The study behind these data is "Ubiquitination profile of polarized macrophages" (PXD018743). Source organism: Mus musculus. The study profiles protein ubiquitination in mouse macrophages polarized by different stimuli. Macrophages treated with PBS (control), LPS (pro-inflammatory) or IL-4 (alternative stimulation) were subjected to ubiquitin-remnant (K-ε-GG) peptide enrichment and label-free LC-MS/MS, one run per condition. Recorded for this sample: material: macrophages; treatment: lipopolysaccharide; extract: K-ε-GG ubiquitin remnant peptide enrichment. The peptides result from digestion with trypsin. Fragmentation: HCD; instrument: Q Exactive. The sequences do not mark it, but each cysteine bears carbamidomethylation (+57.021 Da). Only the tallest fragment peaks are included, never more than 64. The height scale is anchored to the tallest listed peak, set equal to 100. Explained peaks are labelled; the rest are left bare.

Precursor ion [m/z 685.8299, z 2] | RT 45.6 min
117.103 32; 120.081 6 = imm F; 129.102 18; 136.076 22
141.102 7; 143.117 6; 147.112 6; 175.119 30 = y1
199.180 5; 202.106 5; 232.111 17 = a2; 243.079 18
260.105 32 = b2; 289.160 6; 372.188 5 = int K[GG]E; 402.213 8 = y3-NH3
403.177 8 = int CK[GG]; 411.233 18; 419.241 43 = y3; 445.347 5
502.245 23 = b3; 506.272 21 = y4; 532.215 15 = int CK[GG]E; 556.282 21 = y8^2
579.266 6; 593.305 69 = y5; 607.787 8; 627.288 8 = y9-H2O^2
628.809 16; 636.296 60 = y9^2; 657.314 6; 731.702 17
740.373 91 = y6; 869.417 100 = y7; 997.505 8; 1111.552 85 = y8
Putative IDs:
1) VCK[GG]EFSSPFR (very high)
Mods: a diglycine remnant of ubiquitin on K3; Elemental formula: C60H91N17O18S; Error: +0.3 ppm; Backbone bonds with an ion: 8 of 9; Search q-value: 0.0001; Observed mass: 1369.645 Da